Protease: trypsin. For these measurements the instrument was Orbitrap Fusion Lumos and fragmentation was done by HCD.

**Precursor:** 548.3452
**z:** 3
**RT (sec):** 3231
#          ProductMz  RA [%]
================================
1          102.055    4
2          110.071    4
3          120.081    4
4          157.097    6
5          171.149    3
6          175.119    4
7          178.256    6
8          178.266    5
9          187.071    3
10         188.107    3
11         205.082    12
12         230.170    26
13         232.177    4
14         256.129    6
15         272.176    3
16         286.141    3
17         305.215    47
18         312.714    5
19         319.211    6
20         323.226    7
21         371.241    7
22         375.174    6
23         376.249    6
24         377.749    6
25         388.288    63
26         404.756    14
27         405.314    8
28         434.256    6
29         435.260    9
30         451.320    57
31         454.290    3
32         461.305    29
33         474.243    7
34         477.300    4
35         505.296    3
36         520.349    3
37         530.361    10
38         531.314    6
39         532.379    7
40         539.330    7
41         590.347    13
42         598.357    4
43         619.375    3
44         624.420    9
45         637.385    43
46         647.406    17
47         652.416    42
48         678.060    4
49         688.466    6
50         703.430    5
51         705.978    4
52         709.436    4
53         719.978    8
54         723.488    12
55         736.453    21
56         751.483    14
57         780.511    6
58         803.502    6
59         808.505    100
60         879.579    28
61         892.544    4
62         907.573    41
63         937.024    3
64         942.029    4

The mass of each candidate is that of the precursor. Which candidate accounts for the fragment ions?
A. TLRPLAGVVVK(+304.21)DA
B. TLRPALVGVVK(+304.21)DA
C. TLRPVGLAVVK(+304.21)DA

Final answer: B, TLRPALVGVVK(+304.21)DA. Totals of matched b and y ions: 11 for A, 14 for B and 9 for C.

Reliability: 99%
Fragment matches:
205.08,y_2
637.39,y_3
736.45,y_4
892.54,y_6
371.24,b_3
539.33,b_5
652.42,b_6
751.48,b_7
376.25,b_7^2+
808.51,b_8
404.76,b_8^2+
907.57,b_9
454.29,b_9^2+
719.98,b_11^2+
187.07,y_2-H2O
619.38,y_3-H2O
624.42,a_6
723.49,a_7
780.51,a_8
879.58,a_9
647.41,int(VK(+304.21)D)
688.47,int(GVVK(+304.21))
305.22,tag ion